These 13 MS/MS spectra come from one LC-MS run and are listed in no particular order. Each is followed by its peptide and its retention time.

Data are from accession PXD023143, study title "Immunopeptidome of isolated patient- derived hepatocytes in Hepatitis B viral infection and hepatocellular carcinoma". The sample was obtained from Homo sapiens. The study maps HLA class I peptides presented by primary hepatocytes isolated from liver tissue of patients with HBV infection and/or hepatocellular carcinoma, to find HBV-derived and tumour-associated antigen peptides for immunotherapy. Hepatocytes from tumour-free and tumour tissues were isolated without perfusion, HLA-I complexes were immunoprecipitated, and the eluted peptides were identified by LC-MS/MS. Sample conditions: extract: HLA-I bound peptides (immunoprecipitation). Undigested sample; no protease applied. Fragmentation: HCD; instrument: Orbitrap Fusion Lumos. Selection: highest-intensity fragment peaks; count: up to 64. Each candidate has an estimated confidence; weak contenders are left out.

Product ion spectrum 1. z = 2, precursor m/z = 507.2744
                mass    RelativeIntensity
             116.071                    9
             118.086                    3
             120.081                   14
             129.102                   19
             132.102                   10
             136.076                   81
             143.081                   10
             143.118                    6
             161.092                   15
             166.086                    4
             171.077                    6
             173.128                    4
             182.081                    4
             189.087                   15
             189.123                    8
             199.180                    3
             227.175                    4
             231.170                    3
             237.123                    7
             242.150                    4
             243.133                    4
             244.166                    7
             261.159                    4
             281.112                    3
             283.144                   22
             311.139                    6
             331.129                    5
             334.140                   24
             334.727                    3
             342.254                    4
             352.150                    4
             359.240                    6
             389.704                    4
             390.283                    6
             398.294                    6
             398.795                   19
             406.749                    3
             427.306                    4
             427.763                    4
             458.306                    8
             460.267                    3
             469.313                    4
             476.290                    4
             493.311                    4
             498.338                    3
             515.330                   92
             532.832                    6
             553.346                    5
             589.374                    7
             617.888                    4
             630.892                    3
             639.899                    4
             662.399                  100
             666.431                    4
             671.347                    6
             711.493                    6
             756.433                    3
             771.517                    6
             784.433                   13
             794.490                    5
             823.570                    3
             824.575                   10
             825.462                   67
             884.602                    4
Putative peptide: STYFGVRAL (99%)
Fragment annotation:
m/z 132.102: y1
m/z 359.240: y3
m/z 458.306: y4
m/z 515.330: y5
m/z 662.399: y6
m/z 825.462: y7
m/z 189.087: b2
m/z 352.150: b3
m/z 171.077: b2-H2O
m/z 334.140: b3-H2O
m/z 161.092: a2
m/z 283.144: int(YF-CO)
m/z 311.139: int(YF)
m/z 460.267: int(FGVR)
m/z 120.081: imm(F)
m/z 136.076: imm(Y)
Elution time: 64.6 minutes

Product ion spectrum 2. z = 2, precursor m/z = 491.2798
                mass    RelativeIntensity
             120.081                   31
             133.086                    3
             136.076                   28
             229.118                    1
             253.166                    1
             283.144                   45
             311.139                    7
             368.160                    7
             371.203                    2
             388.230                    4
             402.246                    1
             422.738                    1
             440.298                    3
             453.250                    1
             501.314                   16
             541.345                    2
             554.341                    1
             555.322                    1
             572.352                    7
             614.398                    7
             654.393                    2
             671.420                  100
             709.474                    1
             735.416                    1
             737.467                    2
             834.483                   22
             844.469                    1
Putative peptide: FYGIIRNV (99%)
Fragment annotation:
m/z 388.230: y3
m/z 501.314: y4
m/z 614.398: y5
m/z 671.420: y6
m/z 834.483: y7
m/z 311.139: b2
m/z 368.160: b3
m/z 371.203: y3-NH3
m/z 654.393: y6-NH3
m/z 283.144: a2
m/z 440.298: int(GIIR)
m/z 120.081: imm(F)
m/z 136.076: imm(Y)
Elution time: 63.9 minutes

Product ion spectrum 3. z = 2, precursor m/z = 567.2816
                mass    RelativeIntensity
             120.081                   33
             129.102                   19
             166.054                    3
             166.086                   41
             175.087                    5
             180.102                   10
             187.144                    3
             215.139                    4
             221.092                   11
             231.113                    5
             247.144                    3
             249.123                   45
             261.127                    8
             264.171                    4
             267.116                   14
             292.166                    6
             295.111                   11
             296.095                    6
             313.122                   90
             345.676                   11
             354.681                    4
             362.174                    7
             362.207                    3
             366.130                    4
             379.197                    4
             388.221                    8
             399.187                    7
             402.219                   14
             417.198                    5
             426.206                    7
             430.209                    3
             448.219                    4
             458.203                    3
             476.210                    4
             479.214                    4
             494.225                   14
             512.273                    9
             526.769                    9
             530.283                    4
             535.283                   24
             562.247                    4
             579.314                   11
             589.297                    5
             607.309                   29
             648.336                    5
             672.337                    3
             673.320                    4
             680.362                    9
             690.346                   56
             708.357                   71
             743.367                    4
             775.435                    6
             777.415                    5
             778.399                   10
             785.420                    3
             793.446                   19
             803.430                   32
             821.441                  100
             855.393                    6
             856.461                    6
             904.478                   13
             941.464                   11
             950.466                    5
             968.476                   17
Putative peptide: KYSDITIM[+15.9949]F (99%)
Fragment annotation:
m/z 166.086: y1
m/z 313.122: y2
m/z 426.206: y3
m/z 292.166: b2
m/z 379.197: b3
m/z 494.225: b4
m/z 607.309: b5
m/z 708.357: b6
m/z 354.681: b6^2+
m/z 821.441: b7
m/z 968.476: b8
m/z 249.123: y2-CH4SO
m/z 295.111: y2-H2O
m/z 362.207: y3-CH4SO
m/z 778.399: y7-CH4SO
m/z 941.464: y8-CH4SO
m/z 362.174: b3-NH3
m/z 476.210: b4-H2O
m/z 589.297: b5-H2O
m/z 690.346: b6-H2O
m/z 345.676: b6-H2O^2+
m/z 803.430: b7-H2O
m/z 402.219: b7-H2O^2+
m/z 904.478: b8-CH4SO
m/z 950.466: b8-H2O
m/z 264.171: a2
m/z 579.314: a5
m/z 680.362: a6
m/z 793.446: a7
m/z 535.283: precursor-CH4SO^2+
m/z 187.144: int(IT-CO)
m/z 215.139: int(IT)
m/z 261.127: int(IM[+15.9949])
m/z 366.130: int(YSD)
m/z 417.198: int(SDIT)
m/z 479.214: int(YSDI)
m/z 120.081: imm(F)
Elution time: 69.7 minutes

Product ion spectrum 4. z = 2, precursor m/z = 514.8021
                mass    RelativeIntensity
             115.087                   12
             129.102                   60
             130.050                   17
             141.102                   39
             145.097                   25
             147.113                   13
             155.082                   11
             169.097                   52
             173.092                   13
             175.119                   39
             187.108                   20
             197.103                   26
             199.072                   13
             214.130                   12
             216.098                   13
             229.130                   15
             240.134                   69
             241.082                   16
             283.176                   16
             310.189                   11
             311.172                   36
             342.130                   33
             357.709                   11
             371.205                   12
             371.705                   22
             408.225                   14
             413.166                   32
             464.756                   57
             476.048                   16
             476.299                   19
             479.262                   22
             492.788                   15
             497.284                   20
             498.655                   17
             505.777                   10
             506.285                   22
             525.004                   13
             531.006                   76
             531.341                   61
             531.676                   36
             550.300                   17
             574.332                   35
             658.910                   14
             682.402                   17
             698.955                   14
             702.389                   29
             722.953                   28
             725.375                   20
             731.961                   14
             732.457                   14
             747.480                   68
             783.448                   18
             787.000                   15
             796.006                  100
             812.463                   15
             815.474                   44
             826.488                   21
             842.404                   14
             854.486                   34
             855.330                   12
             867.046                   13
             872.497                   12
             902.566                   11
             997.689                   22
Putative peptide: GRLQGGLTAR (99%)
Fragment annotation:
m/z 175.119: y1
m/z 574.332: y6
m/z 702.389: y7
m/z 815.474: y8
m/z 214.130: b2
m/z 682.402: b7
m/z 783.448: b8
m/z 854.486: b9
m/z 229.130: y2-NH3
m/z 197.103: b2-NH3
m/z 310.189: b3-NH3
m/z 826.488: a9
m/z 506.285: precursor-NH3^2+
Elution time: 28.6 minutes

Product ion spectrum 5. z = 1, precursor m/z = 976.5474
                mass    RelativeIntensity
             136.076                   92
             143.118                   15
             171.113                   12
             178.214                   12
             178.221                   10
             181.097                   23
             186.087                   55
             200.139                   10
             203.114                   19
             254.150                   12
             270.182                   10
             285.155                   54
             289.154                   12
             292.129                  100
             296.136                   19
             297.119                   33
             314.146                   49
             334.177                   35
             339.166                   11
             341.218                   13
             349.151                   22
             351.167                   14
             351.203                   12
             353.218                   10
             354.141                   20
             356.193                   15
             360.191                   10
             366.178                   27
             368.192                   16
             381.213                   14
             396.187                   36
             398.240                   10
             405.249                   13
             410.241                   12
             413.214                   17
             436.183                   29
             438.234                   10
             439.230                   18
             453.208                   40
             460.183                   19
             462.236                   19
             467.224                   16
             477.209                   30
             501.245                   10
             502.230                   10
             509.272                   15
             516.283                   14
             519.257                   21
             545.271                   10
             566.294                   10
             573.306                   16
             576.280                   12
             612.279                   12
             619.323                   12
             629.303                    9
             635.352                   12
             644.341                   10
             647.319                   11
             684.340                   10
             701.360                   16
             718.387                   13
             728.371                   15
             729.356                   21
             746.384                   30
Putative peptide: GLYQGQVLV (98%)
Fragment annotation:
m/z 171.113: b2
m/z 334.177: b3
m/z 462.236: b4
m/z 519.257: b5
m/z 647.319: b6
m/z 746.384: b7
m/z 501.245: b5-H2O
m/z 502.230: b5-NH3
m/z 629.303: b6-H2O
m/z 728.371: b7-H2O
m/z 729.356: b7-NH3
m/z 143.118: a2
m/z 619.323: a6
m/z 718.387: a7
m/z 285.155: int(GQV)
m/z 314.146: int(QGQ)
m/z 341.218: int(QVL)
m/z 349.151: int(YQG)
m/z 398.240: int(GQVL)
m/z 413.214: int(QGQV)
m/z 477.209: int(YQGQ)
m/z 136.076: imm(Y)
Elution time: 69.7 minutes

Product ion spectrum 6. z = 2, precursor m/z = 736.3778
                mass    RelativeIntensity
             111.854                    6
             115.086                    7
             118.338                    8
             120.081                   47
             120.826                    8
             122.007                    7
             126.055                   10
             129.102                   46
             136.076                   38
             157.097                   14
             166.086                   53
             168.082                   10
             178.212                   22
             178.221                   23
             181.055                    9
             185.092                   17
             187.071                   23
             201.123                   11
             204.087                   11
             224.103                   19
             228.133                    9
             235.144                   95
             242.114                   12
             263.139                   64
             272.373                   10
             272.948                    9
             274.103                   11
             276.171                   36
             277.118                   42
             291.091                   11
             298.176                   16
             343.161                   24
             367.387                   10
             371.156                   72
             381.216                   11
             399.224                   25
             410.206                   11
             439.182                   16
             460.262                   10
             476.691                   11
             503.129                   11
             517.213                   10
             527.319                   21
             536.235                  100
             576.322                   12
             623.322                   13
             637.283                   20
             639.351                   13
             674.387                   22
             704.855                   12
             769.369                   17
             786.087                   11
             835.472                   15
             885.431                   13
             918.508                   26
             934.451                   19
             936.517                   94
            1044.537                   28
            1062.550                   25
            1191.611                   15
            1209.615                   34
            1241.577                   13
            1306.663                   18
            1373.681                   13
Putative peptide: VYFKPSLTPSGEF (99%)
Fragment annotation:
m/z 166.086: y1
m/z 439.182: y4
m/z 536.235: y5
m/z 637.283: y6
m/z 934.451: y9
m/z 1062.550: y10
m/z 1209.615: y11
m/z 263.139: b2
m/z 410.206: b3
m/z 835.472: b7
m/z 936.517: b8
m/z 1306.663: b12
m/z 277.118: y2-H2O
m/z 1044.537: y10-H2O
m/z 1191.611: y11-H2O
m/z 918.508: b8-H2O
m/z 235.144: a2
m/z 157.097: int(PS-CO)
m/z 185.092: int(PS)
m/z 187.071: int(GE)
m/z 201.123: int(SL)
m/z 224.103: int(PSG-H2O)
m/z 242.114: int(PSG)
m/z 274.103: int(SGE)
m/z 276.171: int(FK)
m/z 298.176: int(PSL)
m/z 343.161: int(TPSG)
m/z 371.156: int(PSGE)
m/z 399.224: int(PSLT)
m/z 120.081: imm(F)
m/z 136.076: imm(Y)
Elution time: 71.1 minutes

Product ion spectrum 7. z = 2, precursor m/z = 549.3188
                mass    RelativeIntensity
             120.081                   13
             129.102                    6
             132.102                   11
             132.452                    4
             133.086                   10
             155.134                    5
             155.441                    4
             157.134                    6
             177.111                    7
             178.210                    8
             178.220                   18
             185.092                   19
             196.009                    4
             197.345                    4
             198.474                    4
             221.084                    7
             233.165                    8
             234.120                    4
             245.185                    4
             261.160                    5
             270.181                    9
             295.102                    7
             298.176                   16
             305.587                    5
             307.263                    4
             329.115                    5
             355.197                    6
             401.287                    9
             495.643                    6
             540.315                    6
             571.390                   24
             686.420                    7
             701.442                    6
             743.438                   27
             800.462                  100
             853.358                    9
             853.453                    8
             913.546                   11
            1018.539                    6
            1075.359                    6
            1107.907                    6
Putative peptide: [+42.0106]-AALGGDGLRLL (99%)
Fragment annotation:
m/z 132.102: y1
m/z 245.185: y2
m/z 401.287: y3
m/z 571.390: y5
m/z 686.420: y6
m/z 743.438: y7
m/z 800.462: y8
m/z 913.546: y9
m/z 185.092: b2
m/z 298.176: b3
m/z 355.197: b4
m/z 853.453: b9
m/z 270.181: a3
m/z 540.315: precursor-H2O^2+
Elution time: 90.9 minutes

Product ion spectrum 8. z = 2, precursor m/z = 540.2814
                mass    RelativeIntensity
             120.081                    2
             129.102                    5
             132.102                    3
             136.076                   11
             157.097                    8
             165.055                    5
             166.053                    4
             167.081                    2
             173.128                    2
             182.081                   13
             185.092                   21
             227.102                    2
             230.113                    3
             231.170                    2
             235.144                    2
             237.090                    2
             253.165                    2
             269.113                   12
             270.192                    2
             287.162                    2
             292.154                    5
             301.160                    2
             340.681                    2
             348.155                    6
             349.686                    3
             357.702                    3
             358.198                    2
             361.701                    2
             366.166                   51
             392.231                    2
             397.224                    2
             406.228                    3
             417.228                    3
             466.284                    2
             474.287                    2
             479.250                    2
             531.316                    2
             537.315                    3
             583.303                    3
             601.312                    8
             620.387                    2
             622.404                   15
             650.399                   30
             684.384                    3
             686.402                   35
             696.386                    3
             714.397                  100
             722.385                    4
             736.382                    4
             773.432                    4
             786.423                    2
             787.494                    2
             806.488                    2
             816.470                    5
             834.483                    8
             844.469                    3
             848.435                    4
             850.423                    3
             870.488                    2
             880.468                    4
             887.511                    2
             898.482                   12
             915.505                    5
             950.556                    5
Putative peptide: IRM[+15.9949]PSLPSY (99%)
Fragment annotation:
m/z 182.081: y1
m/z 269.113: y2
m/z 366.166: y3
m/z 479.250: y4
m/z 270.192: b2
m/z 417.228: b3
m/z 601.312: b5
m/z 301.160: b5^2+
m/z 714.397: b6
m/z 357.702: b6^2+
m/z 406.228: b7^2+
m/z 898.482: b8
m/z 348.155: y3-H2O
m/z 253.165: b2-NH3
m/z 537.315: b5-CH4SO
m/z 583.303: b5-H2O
m/z 292.154: b5-H2O^2+
m/z 650.399: b6-CH4SO
m/z 696.386: b6-H2O
m/z 397.224: b7-H2O^2+
m/z 834.483: b8-CH4SO
m/z 880.468: b8-H2O
m/z 686.402: a6
m/z 870.488: a8
m/z 157.097: int(PS-CO)
m/z 167.081: int(PS-H2O)
m/z 185.092: int(PS)
m/z 136.076: imm(Y)
Elution time: 53.3 minutes

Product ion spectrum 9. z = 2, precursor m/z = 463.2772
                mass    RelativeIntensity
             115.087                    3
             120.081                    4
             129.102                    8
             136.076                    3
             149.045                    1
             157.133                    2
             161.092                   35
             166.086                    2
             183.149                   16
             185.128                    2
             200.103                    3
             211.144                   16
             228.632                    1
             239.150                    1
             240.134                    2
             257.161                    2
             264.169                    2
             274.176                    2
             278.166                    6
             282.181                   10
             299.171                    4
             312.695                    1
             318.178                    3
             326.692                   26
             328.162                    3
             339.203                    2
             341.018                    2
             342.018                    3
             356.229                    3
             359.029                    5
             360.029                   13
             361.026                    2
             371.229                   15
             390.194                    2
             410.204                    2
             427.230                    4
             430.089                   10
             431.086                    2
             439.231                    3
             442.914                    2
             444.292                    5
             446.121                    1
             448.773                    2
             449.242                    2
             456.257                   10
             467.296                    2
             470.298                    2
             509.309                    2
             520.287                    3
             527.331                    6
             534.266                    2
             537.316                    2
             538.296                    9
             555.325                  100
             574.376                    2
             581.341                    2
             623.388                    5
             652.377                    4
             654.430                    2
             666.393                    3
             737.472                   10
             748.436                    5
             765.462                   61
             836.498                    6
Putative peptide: KQAQVPLAA (99%)
Fragment annotation:
m/z 161.092: y2
m/z 274.176: y3
m/z 371.229: y4
m/z 470.298: y5
m/z 257.161: b2
m/z 456.257: b4
m/z 228.632: b4^2+
m/z 555.325: b5
m/z 278.166: b5^2+
m/z 652.377: b6
m/z 326.692: b6^2+
m/z 765.462: b7
m/z 836.498: b8
m/z 239.150: b2-H2O
m/z 240.134: b2-NH3
m/z 439.231: b4-NH3
m/z 537.316: b5-H2O
m/z 538.296: b5-NH3
m/z 318.178: b6-NH3^2+
m/z 748.436: b7-NH3
m/z 527.331: a5
m/z 737.472: a7
m/z 157.133: int(LA-CO)
m/z 183.149: int(PL-CO)
m/z 185.128: int(LA)
m/z 200.103: int(QA)
m/z 211.144: int(PL)
m/z 282.181: int(PLA)
m/z 299.171: int(AQV)
m/z 328.162: int(QAQ)
m/z 427.230: int(QAQV)
Elution time: 40.4 minutes

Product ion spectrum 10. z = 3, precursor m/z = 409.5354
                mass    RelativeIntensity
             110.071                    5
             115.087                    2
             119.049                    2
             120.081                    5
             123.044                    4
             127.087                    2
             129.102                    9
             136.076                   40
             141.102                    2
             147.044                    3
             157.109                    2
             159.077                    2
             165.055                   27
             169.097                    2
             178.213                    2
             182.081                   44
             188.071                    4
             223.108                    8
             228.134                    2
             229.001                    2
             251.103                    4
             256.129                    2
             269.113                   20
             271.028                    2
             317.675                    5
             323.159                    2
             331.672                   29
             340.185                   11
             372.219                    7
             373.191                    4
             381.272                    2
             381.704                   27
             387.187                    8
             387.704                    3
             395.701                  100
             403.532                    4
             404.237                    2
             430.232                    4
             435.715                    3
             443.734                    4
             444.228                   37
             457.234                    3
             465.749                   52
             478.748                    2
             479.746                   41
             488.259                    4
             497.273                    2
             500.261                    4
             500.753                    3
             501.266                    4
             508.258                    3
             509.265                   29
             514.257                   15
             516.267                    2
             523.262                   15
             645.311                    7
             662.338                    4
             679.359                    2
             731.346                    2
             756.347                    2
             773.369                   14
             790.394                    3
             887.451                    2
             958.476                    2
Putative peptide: RRYGEQPASY (99%)
Fragment annotation:
m/z 182.081: y1
m/z 269.113: y2
m/z 157.109: b2^2+
m/z 662.338: b5
m/z 331.672: b5^2+
m/z 790.394: b6
m/z 395.701: b6^2+
m/z 887.451: b7
m/z 444.228: b7^2+
m/z 479.746: b8^2+
m/z 523.262: b9^2+
m/z 251.103: y2-H2O
m/z 516.267: b4-NH3
m/z 645.311: b5-NH3
m/z 323.159: b5-NH3^2+
m/z 773.369: b6-NH3
m/z 387.187: b6-NH3^2+
m/z 435.715: b7-NH3^2+
m/z 514.257: b9-H2O^2+
m/z 403.532: precursor-H2O^3+
m/z 141.102: int(PA-CO)
m/z 159.077: int(AS)
m/z 169.097: int(PA)
m/z 256.129: int(PAS)
m/z 136.076: imm(Y)
Elution time: 28.6 minutes

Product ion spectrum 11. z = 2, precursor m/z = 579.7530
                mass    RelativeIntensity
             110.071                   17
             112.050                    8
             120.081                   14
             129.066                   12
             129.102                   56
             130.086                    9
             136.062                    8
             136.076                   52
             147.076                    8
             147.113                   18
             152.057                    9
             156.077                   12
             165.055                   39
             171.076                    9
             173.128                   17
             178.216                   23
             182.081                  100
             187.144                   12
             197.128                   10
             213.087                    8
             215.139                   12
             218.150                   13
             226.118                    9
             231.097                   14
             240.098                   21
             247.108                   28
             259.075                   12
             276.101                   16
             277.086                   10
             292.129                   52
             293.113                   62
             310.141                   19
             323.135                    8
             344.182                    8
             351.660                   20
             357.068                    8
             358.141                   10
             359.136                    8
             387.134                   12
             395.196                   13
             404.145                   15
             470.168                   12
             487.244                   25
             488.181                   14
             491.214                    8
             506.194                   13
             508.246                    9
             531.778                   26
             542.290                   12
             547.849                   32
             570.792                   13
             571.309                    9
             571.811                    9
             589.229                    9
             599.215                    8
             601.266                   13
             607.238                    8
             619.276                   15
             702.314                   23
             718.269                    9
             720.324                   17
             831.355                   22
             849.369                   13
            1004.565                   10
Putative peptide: LTEM[+15.9949]QTEQY (99%)
Fragment annotation:
m/z 182.081: y1
m/z 310.141: y2
m/z 215.139: b2
m/z 344.182: b3
m/z 491.214: b4
m/z 619.276: b5
m/z 720.324: b6
m/z 849.369: b7
m/z 292.129: y2-H2O
m/z 293.113: y2-NH3
m/z 197.128: b2-H2O
m/z 601.266: b5-H2O
m/z 702.314: b6-H2O
m/z 831.355: b7-H2O
m/z 187.144: a2
m/z 506.194: int(TEM[+15.9949]Q)
m/z 136.076: imm(Y)
Elution time: 38.0 minutes

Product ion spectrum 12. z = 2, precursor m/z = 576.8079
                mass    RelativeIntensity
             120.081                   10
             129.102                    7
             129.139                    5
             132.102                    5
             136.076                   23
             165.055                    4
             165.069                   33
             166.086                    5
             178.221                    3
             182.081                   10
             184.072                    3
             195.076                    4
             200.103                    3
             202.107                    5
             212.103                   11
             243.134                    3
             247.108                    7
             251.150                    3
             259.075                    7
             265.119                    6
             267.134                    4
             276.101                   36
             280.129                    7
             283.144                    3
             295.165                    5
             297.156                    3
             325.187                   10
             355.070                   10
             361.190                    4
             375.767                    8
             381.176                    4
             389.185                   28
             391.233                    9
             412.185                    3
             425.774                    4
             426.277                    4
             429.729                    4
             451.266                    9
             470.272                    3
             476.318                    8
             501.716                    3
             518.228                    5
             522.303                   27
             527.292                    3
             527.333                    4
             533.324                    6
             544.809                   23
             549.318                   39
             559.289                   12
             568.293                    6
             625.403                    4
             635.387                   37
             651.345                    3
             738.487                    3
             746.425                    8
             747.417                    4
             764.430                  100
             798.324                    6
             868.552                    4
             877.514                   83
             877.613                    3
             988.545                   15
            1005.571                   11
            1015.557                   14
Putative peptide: M[+15.9949]QIELARYI (99%)
Fragment annotation:
m/z 132.102: y1
m/z 295.165: y2
m/z 451.266: y3
m/z 522.303: y4
m/z 635.387: y5
m/z 764.430: y6
m/z 877.514: y7
m/z 1005.571: y8
m/z 276.101: b2
m/z 389.185: b3
m/z 518.228: b4
m/z 429.729: b7^2+
m/z 746.425: y6-H2O
m/z 988.545: y8-NH3
m/z 212.103: b2-CH4SO
m/z 259.075: b2-NH3
m/z 325.187: b3-CH4SO
m/z 361.190: a3
m/z 544.809: precursor-CH4SO^2+
m/z 568.293: precursor-NH3^2+
m/z 243.134: int(IE)
m/z 470.272: int(ELAR)
m/z 136.076: imm(Y)
Elution time: 70.5 minutes

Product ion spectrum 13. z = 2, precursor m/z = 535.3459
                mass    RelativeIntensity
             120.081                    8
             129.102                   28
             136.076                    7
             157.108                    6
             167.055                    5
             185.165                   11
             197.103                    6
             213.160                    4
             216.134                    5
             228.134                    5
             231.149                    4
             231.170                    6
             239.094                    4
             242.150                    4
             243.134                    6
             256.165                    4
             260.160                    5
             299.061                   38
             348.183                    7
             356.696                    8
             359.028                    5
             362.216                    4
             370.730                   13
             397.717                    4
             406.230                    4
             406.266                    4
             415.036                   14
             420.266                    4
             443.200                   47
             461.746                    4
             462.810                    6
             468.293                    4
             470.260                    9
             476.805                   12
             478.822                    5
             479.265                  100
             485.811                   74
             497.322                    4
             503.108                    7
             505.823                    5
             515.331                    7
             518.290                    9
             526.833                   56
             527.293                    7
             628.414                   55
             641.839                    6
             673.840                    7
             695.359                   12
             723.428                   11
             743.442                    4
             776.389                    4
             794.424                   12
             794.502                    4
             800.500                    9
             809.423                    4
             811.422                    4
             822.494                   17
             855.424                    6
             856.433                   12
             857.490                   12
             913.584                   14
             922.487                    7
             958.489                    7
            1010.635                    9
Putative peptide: RIINSRVLV (99%)
Fragment annotation:
m/z 231.170: y2
m/z 800.500: y7
m/z 913.584: y8
m/z 497.322: b4
m/z 370.730: b6^2+
m/z 420.266: b7^2+
m/z 476.805: b8^2+
m/z 213.160: y2-H2O
m/z 723.428: b6-NH3
m/z 362.216: b6-NH3^2+
m/z 822.494: b7-NH3
m/z 468.293: b8-NH3^2+
m/z 526.833: precursor-NH3^2+
Likely co-fragmented peptide: GRNDIRVQL/2 at m/z 535.81, with y2 260.160, b4 443.200, y4 515.331, y5 628.414, y6 743.442, y7 857.490
Elution time: 46.4 minutes